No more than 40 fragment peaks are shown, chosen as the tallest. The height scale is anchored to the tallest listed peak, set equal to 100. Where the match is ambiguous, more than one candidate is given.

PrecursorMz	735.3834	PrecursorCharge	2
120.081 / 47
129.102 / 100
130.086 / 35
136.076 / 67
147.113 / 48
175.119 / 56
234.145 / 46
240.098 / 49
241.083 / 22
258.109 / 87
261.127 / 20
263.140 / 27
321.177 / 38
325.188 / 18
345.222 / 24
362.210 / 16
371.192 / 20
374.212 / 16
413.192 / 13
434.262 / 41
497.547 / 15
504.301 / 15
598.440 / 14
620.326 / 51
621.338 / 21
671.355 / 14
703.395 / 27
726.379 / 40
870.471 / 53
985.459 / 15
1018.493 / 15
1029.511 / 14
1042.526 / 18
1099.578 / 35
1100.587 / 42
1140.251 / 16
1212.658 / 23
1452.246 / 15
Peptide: EQITQHIADLSSK [98%]
Modifications: none | Chemical formula: C62H104N18O23 | Calculated mass: 1468.7522 Da | Explained intensity: 61% | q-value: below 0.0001 | From protein: DNA ligase 3 (LIG3, P49916) | Organism: Homo sapiens | Neutral mass: 1468.752 Da | Order taken from the database: E1-Q2, T4-Q5, H6-I7, A8-D9
Annotation: 129.102 = y1-H2O, 130.086 = y1-NH3, 147.113 = y1, 234.145 = y2, 240.098 = b2-H2O, 241.083 = b2-NH3, 258.109 = b2, 321.177 = y3, 371.192 = b3, 434.262 = y4, 620.326 = y6, 726.379 = parent-H2O++, 870.471 = y8, 1018.493 = b9-H2O, 1099.578 = y10, 1100.587 = y10 iso1, 1212.658 = y11

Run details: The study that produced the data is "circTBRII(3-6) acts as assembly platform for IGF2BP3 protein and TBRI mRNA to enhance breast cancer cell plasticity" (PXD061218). Sample species: Homo sapiens. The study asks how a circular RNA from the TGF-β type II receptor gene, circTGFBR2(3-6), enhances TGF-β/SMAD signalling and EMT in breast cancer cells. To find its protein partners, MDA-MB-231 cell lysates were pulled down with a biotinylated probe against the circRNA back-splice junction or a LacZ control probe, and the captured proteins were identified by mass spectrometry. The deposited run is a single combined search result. Sample conditions: strain: MDA-MB-231; material: cell lysate; extract: RNA pull-down with biotinylated antisense probe, on-bead tryptic digest. Enzyme used for proteolysis: trypsin. These are HCD spectra acquired on Orbitrap Exploris 480.